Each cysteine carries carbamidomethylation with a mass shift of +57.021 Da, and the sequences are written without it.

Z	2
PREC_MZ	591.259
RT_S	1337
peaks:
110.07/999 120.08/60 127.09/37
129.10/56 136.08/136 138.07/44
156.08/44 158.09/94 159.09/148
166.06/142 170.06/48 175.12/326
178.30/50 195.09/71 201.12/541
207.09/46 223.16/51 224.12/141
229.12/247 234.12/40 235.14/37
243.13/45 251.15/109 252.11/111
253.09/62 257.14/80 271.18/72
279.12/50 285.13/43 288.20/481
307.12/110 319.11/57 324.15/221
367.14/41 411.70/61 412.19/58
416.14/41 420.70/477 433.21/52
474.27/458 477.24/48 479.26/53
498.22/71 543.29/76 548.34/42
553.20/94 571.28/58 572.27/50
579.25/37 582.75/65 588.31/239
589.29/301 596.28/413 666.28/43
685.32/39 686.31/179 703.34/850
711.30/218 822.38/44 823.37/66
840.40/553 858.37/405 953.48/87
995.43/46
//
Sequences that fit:
1. WHFDYGNSR 0.99
Mods: none; Chemical formula: C54H68N16O15; Monoisotopic mass: 1180.5050 Da; Explained intensity: 33%; Cleavages seen: 6 of 8; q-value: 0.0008; Residues whose order the peaks leave open: G6-S8
Peak annotations:
m/z 175.12: y1
m/z 433.21: y4
m/z 596.28: y5
m/z 711.30: y6
m/z 858.37: y7
m/z 995.43: y8
m/z 498.22: y8²⁺
m/z 324.15: b2
m/z 158.09: y1-NH3
m/z 579.25: y5-NH3
m/z 582.75: prec-NH3²⁺
m/z 110.07: Imm-H
m/z 120.08: Imm-F
m/z 136.08: Imm-Y
m/z 159.09: Imm-W

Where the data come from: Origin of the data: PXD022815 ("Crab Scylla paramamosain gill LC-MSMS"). Sample source (organism): Scylla paramamosain. enzyme=trypsin. Setup: Orbitrap Fusion Lumos, HCD.